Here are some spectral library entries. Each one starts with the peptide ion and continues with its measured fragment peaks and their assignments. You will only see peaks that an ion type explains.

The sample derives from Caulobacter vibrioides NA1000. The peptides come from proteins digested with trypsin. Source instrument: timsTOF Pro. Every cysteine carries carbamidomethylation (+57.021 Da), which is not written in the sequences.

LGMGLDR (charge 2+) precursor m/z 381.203
mz[246.092]=2 GMG internal
mz[273.119]=13 y2-NH3
mz[287.144]=4 y5-H2O++
mz[386.203]=5 y3-NH3
mz[403.231]=6 y3
mz[443.224]=3 y4-NH3
mz[460.253]=38 y4
mz[574.265]=4 y5-NH3
mz[591.293]=35 y5
mz[648.312]=100 y6
Confidence in the match: high